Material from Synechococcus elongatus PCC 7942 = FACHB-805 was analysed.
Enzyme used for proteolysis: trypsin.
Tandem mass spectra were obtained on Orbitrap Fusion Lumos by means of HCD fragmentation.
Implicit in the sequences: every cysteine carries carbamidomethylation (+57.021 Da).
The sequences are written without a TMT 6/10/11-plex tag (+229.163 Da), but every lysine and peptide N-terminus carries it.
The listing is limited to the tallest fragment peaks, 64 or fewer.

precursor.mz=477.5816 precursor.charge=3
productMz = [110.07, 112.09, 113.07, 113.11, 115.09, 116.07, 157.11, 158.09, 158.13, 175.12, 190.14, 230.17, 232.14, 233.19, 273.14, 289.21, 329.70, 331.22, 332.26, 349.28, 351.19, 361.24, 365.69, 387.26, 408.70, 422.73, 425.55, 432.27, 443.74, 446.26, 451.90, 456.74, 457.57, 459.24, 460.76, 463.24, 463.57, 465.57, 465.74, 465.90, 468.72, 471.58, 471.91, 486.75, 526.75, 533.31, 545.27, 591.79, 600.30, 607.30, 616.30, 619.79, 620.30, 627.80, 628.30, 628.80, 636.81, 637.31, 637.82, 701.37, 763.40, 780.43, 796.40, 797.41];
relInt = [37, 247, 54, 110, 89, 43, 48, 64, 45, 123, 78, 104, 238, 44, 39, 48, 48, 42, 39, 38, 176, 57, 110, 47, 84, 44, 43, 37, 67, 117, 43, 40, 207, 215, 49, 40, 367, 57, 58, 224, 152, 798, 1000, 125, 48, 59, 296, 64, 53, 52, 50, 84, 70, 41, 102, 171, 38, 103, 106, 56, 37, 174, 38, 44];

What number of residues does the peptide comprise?
The peptide is 11 residues long.

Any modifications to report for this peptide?
No reportable modification.

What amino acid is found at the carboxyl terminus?
R, arginine.

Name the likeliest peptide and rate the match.
1. GGDRDRPSEGR	0.99

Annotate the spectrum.
112.09 Imm-R-17
157.11 y1-18
158.09 y1-17
175.12 y1
230.17 intact tag
232.14 y2
273.14 y5^2
351.19 y6^2
365.69 b5^2
408.70 y7^2
443.74 b6^2
459.24 b3
471.58 parent-18^3
471.91 parent-17^3
486.75 y8^2
545.27 y5
591.79 b9-17^2
600.30 b9^2
620.30 b10-17^2
701.37 y6